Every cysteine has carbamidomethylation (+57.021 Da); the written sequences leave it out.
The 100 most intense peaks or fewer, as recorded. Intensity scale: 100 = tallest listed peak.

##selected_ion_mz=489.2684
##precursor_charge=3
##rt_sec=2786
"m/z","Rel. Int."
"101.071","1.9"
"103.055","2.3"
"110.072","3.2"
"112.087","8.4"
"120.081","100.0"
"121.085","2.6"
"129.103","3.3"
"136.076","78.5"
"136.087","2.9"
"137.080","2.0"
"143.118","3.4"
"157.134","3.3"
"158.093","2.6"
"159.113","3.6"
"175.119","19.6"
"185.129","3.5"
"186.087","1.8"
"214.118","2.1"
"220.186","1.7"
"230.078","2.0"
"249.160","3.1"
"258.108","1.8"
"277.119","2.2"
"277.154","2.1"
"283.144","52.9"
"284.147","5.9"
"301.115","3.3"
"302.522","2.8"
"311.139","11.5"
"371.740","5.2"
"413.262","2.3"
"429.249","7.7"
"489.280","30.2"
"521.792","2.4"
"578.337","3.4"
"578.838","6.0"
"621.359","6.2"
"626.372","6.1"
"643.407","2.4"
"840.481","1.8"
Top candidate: FYLANDVNVVRR, almost certain, 99%
Chemical formula: C66H104N20O18
Monoisotopic mass: 1464.7837 Da
Precursor error: -0.3 ppm
Cleavages seen: 6 of 11
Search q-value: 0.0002
Measured neutral mass: 1464.783 Da
Peak annotations: 112.087: immonium R-NH3, 120.081: immonium F, 121.085: immonium F iso1, 136.076: immonium Y, 137.080: immonium Y iso1, 157.134: int. LA-CO, 158.093: y1-NH3+, 175.119: y1+, 185.129: int. LA, 186.087: int. AN, 214.118: int. VN, 230.078: int. ND, 249.160: int. YL-CO, 277.154: int. YL, 283.144: a2+, 284.147: a2+ iso1, 301.115: int. AND, 311.139: b2+, 371.740: y6++, 413.262: y3-NH3+, 429.249: y7++, 521.792: y9++, 578.337: y10++, 626.372: y5-NH3+, 643.407: y5+, 840.481: y7-NH3+

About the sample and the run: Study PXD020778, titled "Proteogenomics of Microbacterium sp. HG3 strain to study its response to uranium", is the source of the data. Taxon: Microbacterium sp. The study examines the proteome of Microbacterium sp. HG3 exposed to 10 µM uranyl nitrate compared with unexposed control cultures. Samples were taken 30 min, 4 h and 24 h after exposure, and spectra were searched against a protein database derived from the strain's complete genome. Sample conditions: strain: HG3. The proteins underwent trypsin digestion. Note that the instrument was Q Exactive HF.